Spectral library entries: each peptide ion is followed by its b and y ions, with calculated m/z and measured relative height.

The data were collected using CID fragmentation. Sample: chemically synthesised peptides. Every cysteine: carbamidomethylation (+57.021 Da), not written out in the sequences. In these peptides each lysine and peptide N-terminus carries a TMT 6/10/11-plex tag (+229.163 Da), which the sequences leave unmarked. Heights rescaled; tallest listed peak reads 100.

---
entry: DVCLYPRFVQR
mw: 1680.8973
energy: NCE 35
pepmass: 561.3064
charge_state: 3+
x: [965.532,880.444,802.468,754.400,717.380,705.415,690.371,669.361,640.837,619.827,604.296,567.302,549.314,539.811,483.269,444.266,402.246,401.738,345.197,303.178,175.119]
intensity: [4,18,2,100,59,1,35,86,14,7,37,9,18,16,8,11,5,7,17,3,13]
ion: ["y7","b5","y6","b10++","b4","y5","b9++","y10++","b8++","y9++","b3","b7++","y4","y8++","y7++","b2","y3","y6++","b1","y2","y1"]

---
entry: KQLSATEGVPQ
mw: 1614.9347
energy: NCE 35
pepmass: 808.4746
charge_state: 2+
x: [1372.820,1273.752,1216.730,1087.688,986.640,828.571,735.440,715.487,686.914,637.379,608.869,587.428,544.347,244.129]
intensity: [46,3,2,2,2,2,19,1,100,62,8,1,3,9]
ion: ["b9","b8","b7","b6","b5","b3","b10++","b2","b9++","b8++","b7++","b1","b6++","y2"]

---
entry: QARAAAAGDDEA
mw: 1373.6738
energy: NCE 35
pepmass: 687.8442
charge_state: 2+
x: [1156.591,1041.564,1017.460,926.537,869.515,798.478,727.441,656.404,648.247,643.320,585.367,578.799,577.210,521.286,463.772,435.261,429.266,399.743,358.229]
intensity: [1,1,4,1,3,3,2,3,1,37,3,100,2,64,2,3,2,4,2]
ion: ["b10","b9","y11","b8","b7","b6","b5","b4","y7","b11++","b3","b10++","y6","b9++","b8++","b7++","b2","b6++","b1"]

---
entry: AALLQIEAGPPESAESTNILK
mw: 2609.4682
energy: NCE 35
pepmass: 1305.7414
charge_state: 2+
x: [1894.996,1885.012,1793.948,1771.927,1706.916,1642.885,1577.874,1571.848,1514.826,1506.837,1419.804,1417.774,1320.721,1193.709,1191.678,1104.646,1096.656,1039.635,1033.609,968.598,904.567,886.467,839.555,821.946,817.534,757.917,726.471,716.487,602.444,598.413,489.360,485.328,376.276,372.244]
intensity: [1,14,1,26,6,37,3,77,100,3,7,12,4,3,18,8,78,60,8,68,16,1,43,1,5,2,62,6,3,27,6,19,3,5]
ion: ["b17","y16","b16","y15","b15","y14","b14","y13","y12","b13","b12","y11","y10","b10","y9","y8","b9","b8","y7","b7","y6","y15++","b6","y14++","y5","y12++","b5","y4","y3","b4","y2","b3","y1","b2"]

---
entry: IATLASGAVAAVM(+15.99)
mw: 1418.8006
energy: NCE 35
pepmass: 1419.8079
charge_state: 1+
x: [1254.762,1155.693,1084.656,1013.619,914.551,843.514,786.492,699.460,628.423,515.339,414.291]
intensity: [100,93,76,98,68,16,18,24,11,7,1]
ion: ["b12","b11","b10","b9","b8","b7","b6","b5","b4","b3","b2"]

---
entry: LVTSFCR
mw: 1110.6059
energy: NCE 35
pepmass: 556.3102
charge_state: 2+
x: [937.501,777.471,769.366,670.298,630.402,569.250,543.370,482.218,442.323,343.254,335.150,175.119]
intensity: [47,60,100,58,51,15,25,7,49,68,5,25]
ion: ["b6","b5","y6","y5","b4","y4","b3","y3","b2","b1","y2","y1"]

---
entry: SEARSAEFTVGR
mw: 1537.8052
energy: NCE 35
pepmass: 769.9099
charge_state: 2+
x: [1364.701,1307.679,1208.611,1107.563,1093.575,1022.538,960.495,866.437,831.452,779.405,708.367,682.854,673.383,654.343,611.812,604.809,579.325,554.285,547.291,517.282,480.751,446.245,432.257,416.230,331.209,317.202,232.140]
intensity: [32,8,7,5,28,2,77,38,10,10,7,38,20,27,7,10,100,5,100,7,8,45,5,3,5,8,3]
ion: ["b11","b10","b9","b8","y10","y9","b7","y8","b6","y7","y6","b11++","b4","b10++","y11++","b9++","y5","b8++","y10++","b3","b7++","b2","y4","b6++","y3","b1","y2"]

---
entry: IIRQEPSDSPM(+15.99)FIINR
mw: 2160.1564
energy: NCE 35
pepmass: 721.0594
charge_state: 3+
x: [994.030,993.519,880.466,628.346,584.830,435.274]
intensity: [25,31,6,12,100,19]
ion: ["b15++","y8","b13++","b9++","b8++","b5++"]

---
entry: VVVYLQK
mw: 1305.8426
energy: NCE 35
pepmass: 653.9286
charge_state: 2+
x: [978.619,931.581,879.550,803.523,780.482,690.439,617.418,527.375,504.334,489.813,428.307,376.276,329.239]
intensity: [100,21,77,36,89,45,44,64,38,1,68,31,63]
ion: ["y6","b6","y5","b5","y4","b4","y3","b3","y2","y6++","b2","y1","b1"]

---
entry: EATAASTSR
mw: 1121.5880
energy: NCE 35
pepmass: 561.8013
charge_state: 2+
x: [948.484,861.452,764.390,760.404,693.353,673.372,602.335,592.305,531.298,521.268,450.231,430.250,382.698,363.199,359.213,347.180,262.151,175.119]
intensity: [40,29,88,48,43,81,50,26,86,100,19,36,5,10,57,2,10,40]
ion: ["b8","b7","y8","b6","y7","b5","b4","y6","b3","y5","y4","b2","y8++","y3","b1","y7++","y2","y1"]